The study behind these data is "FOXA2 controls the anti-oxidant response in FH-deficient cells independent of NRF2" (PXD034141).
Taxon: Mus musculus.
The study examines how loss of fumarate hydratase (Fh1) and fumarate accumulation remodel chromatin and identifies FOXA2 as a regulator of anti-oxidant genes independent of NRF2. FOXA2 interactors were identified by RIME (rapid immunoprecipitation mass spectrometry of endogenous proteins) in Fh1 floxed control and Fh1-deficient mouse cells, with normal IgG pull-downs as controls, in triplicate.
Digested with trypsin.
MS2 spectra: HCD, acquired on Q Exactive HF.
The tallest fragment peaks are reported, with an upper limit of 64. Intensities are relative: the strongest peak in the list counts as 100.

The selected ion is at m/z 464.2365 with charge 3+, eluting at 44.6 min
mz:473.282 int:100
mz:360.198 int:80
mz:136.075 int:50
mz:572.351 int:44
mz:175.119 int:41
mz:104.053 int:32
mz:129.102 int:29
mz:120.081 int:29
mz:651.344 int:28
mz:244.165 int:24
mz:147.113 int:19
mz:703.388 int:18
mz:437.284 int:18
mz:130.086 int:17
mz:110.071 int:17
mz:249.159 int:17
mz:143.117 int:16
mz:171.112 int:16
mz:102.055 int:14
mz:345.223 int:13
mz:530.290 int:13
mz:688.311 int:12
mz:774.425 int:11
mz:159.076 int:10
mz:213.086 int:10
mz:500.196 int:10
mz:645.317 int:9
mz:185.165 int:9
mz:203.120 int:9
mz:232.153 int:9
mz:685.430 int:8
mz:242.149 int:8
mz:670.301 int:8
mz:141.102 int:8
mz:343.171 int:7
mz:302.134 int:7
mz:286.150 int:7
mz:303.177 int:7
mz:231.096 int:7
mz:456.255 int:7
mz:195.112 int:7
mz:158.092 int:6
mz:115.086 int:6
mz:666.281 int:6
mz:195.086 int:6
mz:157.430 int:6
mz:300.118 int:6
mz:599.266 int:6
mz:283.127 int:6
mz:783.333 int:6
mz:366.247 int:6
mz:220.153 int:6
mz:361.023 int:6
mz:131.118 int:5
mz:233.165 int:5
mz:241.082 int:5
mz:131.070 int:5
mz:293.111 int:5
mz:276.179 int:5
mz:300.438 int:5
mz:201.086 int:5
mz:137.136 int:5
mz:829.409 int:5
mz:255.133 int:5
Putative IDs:
1) VASETEAMVLGQR | 0.99
Matched intensity: 51%
Bonds covered: 8 of 12
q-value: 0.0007
Protein match: Cingulin (Cgn, A0A5F8MPT6)
Position in protein: 694-706
Order not fixed by the main ion series: V1-A2, S3-E6
Explained peaks: 473.282: y4 | 360.198: y3 | 572.351: y5 | 175.119: y1 | 104.053: Imm-M | 703.388: y6 | 143.117: a2 | 171.112: b2 | 102.055: Imm-E | 688.311: b7 | 774.425: y7 | 159.076: int AS | 213.086: int ET-H2O | 670.301: b7-H2O | 343.171: y3-NH3 | 302.134: int TEA | 286.150: y2-NH3 | 303.177: y2 | 231.096: int ET | 456.255: y4-NH3 | 158.092: y1-NH3 | 599.266: b6-H2O | 201.086: int EA